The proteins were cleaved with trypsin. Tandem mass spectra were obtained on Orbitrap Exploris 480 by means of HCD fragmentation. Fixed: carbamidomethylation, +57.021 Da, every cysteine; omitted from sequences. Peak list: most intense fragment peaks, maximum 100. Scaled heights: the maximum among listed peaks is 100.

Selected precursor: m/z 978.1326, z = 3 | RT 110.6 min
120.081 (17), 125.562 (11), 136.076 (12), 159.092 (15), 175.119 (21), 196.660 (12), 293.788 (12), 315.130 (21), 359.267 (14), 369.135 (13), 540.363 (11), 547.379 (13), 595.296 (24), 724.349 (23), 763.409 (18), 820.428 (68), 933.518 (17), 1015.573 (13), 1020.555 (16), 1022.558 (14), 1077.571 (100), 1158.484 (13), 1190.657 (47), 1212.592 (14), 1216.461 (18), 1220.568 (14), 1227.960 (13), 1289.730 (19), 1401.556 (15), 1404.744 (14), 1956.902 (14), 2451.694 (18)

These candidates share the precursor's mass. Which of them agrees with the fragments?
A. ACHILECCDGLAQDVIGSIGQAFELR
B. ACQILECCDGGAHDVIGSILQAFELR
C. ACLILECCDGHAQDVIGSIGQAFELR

Option A: ACHILECCDGLAQDVIGSIGQAFELR.

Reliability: secure
Fragment assignments: 1077.571 [y10], 820.428 [y7], 1190.657 [y11], 595.296 [b5], 724.349 [b6], 315.130 [internal AQD], 175.119 [y1], 1289.730 [y12], 763.409 [y6], 1216.461 [b10], 933.518 [y8], 120.081 [imm(F)], 1020.555 [y9], 1404.744 [y13], 369.135 [b3]